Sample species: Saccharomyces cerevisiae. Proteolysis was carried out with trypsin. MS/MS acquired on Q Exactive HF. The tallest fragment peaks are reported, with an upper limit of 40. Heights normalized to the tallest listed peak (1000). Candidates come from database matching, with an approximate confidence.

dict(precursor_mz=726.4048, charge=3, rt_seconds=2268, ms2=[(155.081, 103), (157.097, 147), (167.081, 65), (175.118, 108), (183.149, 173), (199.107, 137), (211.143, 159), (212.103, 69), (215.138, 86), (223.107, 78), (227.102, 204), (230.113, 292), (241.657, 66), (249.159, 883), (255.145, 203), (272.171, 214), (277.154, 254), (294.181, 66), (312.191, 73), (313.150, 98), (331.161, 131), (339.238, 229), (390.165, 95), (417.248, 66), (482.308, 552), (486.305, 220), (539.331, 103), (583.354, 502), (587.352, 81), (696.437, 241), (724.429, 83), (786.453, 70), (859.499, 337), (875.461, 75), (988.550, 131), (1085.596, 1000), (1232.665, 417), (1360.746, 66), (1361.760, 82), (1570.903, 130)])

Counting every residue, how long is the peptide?
It has 18 residues.

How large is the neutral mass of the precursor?
From (m/z − 1.00728) × 3 we get 2176.193 Da.

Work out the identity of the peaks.
ion	m/z
y(9)	1085.60
a(2)	249.16
y(4)	482.31
y(5)	583.35
y(10)	1232.67
y(7)	859.50
internal TQ	230.11
b(2)	277.15
y(6)	696.44
internal PLK	339.24
internal PLKF	486.31
y(2)	272.17
internal PE	227.10
y(2)-NH3	255.15
internal PL-CO	183.15
internal PL	211.14
internal TP	199.11
internal TQT	331.16
y(8)	988.55
y(13)	1570.90
y(1)	175.12
internal TQT-H2O	313.15
internal PEY	390.17
internal IT	215.14
y(11) isotope	1361.76
internal TPL	312.19
internal TQ-H2O	212.10
internal TPL-H2O	294.18
y(4)^2+	241.66
y(11)	1360.75

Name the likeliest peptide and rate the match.
  YITQTPLKFPEYITPIPR - near certain

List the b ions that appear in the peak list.
b2.

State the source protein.
Serine/threonine-protein kinase KIN4 (KIN4, Q01919), residues 270 to 287.